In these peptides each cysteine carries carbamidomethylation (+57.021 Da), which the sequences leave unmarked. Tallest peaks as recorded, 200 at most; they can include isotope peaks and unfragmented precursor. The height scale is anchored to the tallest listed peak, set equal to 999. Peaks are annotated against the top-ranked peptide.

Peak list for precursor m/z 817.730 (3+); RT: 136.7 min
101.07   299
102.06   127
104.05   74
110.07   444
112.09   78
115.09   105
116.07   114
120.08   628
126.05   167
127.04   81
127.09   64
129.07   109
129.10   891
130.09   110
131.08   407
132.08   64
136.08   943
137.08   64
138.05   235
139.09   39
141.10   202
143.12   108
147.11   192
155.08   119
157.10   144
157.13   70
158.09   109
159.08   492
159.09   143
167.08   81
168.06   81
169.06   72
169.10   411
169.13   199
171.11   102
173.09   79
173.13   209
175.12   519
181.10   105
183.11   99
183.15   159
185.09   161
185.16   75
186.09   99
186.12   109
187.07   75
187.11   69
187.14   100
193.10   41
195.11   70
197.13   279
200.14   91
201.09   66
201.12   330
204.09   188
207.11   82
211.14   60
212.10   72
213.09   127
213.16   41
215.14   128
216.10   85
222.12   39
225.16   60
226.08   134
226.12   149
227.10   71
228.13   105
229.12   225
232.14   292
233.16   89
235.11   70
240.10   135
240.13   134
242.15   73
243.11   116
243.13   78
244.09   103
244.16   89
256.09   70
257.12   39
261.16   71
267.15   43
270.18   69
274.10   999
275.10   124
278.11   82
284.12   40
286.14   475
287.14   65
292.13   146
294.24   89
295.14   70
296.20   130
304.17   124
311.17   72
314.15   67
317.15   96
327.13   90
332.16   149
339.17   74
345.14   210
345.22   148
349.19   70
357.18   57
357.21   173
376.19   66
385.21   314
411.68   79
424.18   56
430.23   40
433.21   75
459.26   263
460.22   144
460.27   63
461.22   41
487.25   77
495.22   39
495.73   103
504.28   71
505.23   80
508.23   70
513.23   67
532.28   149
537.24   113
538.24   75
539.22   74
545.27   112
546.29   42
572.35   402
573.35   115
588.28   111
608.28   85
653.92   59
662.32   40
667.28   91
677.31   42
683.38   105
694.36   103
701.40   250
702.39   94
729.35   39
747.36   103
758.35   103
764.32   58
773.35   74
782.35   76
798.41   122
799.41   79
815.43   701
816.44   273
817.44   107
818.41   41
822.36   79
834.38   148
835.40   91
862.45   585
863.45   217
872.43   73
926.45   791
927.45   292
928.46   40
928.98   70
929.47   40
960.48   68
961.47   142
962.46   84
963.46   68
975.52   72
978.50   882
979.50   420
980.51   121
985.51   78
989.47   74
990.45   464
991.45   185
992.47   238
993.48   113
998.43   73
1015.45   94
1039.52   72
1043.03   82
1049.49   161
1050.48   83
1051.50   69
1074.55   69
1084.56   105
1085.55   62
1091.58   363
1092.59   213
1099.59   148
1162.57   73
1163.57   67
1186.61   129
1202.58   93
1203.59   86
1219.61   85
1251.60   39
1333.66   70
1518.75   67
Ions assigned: y1 (175.12), y2 (232.14), y3 (345.22), y4 (459.26), y5 (572.35), y6 (701.40), y7 (815.43), y8 (978.50), y9 (1091.58), y9 2+ (546.29), y13 (1518.75), b2 (159.08), b3 (274.10), b4 (345.14), b6 (513.23), y1-NH3 (158.09), y6-H2O (683.38), y7-NH3 (798.41), y8-H2O (960.48), y8-NH3 (961.47), y9-NH3 (1074.55), b3-H2O (256.09), b4-H2O (327.13), b5-H2O (424.18), b6-H2O (495.22), a2 (131.08), a4 (317.15), int APA (240.13), int DAP (284.12), int QQG (314.15), int PAY (332.16), int NEL-H2O (339.17), int NEL (357.18), int PAYQ (460.22), int PAYQQ (588.28), imm Q (101.07), imm E (102.06), imm R-NH3 (112.09), imm Y (136.08), imm Y 13C (137.08), b3 13C (275.10), y4 13C (460.27), int PAYQ 13C (461.22), y5 13C (573.35), y7-NH3 13C (799.41), y7 13C (816.44), y7 13C2 (817.44), y8 13C (979.50), y8 13C2 (980.51), y9 13C (1092.59)
Peptide call: SADAPAYQQGQNQLYNELNLGR via the M+1 peak 90%
Modified residues: none
Explained intensity: 36%
Bond coverage: 14 of 21
From protein: T-cell surface glycoprotein CD3 zeta chain (CD247, P20963)
Location: 58-79
Neutral mass: 2450.168 Da (M+1 peak)
Order not fixed by the main ion series: S1-A2, P5-A6, Y7-Q9, G10-Q13

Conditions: The sample analysed here came from Homo sapiens. Conditions of this sample: material: peripheral blood mononuclear cells; treatment: inflammatory stimulation; extract: nuclear proteins; method: Q Exactive LC-MS/MS. The protease used was trypsin. The spectra were recorded with HCD fragmentation.